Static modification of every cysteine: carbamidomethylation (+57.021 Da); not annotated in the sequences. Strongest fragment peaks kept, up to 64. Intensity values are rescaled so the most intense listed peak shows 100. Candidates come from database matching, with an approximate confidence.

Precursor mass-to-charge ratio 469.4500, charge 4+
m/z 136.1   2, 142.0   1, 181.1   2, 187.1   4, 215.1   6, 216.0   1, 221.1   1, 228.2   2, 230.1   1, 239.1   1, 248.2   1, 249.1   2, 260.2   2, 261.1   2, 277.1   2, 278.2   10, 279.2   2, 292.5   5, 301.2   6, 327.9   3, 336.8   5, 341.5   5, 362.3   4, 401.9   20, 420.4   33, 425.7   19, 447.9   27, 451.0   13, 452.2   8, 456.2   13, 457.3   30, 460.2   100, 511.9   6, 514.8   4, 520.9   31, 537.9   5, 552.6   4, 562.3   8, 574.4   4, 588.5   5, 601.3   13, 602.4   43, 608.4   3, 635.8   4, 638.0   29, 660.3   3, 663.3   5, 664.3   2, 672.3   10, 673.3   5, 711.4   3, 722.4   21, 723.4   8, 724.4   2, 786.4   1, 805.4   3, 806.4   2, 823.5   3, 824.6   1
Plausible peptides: {"HYNGEAYEDDEHHPR(+6.02)": "confident"}
Mass error: -0.1 ppm | Share of listed intensity explained: 38% | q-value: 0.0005 | Protein match: DnaJ homolog subfamily A member 1 (DNAJA1, P31689) | Protein's organism: Homo sapiens | Precursor neutral mass: 1873.771 Da | Order not fixed by the main ion series: H1-Y2, N3-E5, D9-H13, P14-R15
Labelled peaks: 278.2 y2+, 301.2 b2+, 336.8 b6++, 401.9 y9+++, 425.7 y10+++, 456.2 y7++, 520.9 y8++, 601.3 b5+, 602.4 y9++, 638.0 y10++, 663.3 y5-H2O+, 672.3 b6+, 673.3 b6+ isotope

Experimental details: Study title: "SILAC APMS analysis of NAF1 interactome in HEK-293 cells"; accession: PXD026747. The origin of the sample is Homo sapiens. Recorded for this sample: strain: Flp-In T-REx 293; material: cells; time: 3 h induction. Proteolysis: trypsin. The peptides were measured on LTQ Orbitrap Elite. The fragment scans are low resolution (about ±0.5 m/z).